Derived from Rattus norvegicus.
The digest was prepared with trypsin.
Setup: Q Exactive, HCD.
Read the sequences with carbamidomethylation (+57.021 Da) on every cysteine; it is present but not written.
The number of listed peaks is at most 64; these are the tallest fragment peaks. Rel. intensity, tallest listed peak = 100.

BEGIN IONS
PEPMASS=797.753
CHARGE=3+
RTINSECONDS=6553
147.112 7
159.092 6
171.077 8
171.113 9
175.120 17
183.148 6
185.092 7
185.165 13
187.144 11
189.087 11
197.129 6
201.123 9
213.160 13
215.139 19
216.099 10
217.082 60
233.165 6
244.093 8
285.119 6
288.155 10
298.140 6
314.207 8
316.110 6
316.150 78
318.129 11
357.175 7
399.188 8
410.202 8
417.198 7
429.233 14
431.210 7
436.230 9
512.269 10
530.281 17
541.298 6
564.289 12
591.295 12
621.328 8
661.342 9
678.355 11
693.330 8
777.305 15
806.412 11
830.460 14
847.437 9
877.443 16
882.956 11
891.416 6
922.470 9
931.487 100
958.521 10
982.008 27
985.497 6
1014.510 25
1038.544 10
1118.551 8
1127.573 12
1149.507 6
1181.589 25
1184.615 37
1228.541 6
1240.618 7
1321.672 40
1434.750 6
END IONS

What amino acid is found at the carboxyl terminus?
That is arginine (R).

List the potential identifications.
TDVLTPAGTTIHGLHALEQGGFR
Confidence: 0.99
Alternative assignments: none close

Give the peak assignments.
171.113	internal GL
175.120	y1
185.165	internal VL-CO
187.144	internal LT-CO
189.087	a2
197.129	internal LT-H2O
213.160	internal VL
215.139	internal LT
217.082	b2
288.155	a3
298.140	b3-H2O
314.207	internal VLT
316.150	b3
429.233	b4
436.230	y4
512.269	b5-H2O
530.281	b5
541.298	internal PAGTTI
564.289	y5
661.342	y12(2+)
693.330	y6
806.412	y7
847.437	y16(2+)
877.443	y8
882.956	y17(2+)
922.470	y18-H2O(2+)
931.487	y18(2+)
982.008	y19(2+)
1014.510	y9
1038.544	y20(2+)
1184.615	y11
1321.672	y12
1434.750	y13

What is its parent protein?
Pyrroline-5-carboxylate reductase 3 (Pycr3, Q5PQJ6), residues 232 to 254.

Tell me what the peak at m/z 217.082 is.
The peak at m/z 217.082 comes from b2, that is, the first 2 residues (TD), charge 1+.